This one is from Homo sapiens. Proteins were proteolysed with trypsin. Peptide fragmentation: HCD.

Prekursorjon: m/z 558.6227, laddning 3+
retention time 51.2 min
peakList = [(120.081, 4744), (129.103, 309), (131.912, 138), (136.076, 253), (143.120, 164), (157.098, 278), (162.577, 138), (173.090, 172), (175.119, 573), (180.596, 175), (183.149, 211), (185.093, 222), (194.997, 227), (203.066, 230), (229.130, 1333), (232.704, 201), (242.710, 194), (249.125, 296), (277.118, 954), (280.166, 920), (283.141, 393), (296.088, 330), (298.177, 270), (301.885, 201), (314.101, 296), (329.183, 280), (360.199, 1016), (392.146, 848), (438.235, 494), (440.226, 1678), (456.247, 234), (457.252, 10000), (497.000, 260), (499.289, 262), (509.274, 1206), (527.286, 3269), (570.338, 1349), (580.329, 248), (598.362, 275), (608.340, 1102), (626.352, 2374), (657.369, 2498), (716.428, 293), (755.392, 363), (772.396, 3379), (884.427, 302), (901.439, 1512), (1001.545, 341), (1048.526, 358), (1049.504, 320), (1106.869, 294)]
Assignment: PSLSAAVFEDSLPGQR (99%)
Precursor error: +2.5 ppm; Source protein: Proto-oncogene serine/threonine-protein kinase mos (MOS, P00540); Residues: 297-312; Protein's organism: Homo sapiens; Measured neutral mass: 1672.846 Da; Order not fixed by the main ion series: P1-S2, S4-A5, G14-Q15
What each peak is: 457.252 -> y4, 120.081 -> imm(F), 772.396 -> y7, 527.286 -> b6, 657.369 -> y6, 626.352 -> b7, 440.226 -> y4-NH3, 901.439 -> y8, 570.338 -> y5, 229.130 -> y4^2, 509.274 -> b6-H2O, 608.340 -> b7-H2O, 360.199 -> y3, 277.118 -> int. FE, 280.166 -> b3-H2O, 392.146 -> int. FED, 175.119 -> y1, 438.235 -> b5-H2O, 283.141 -> int. PGQ, 249.125 -> int. FE-CO, 329.183 -> int. SAAV, 157.098 -> a2, 598.362 -> a7, 298.177 -> b3, 499.289 -> a6, 456.247 -> b5, 203.066 -> int. DS, 185.093 -> b2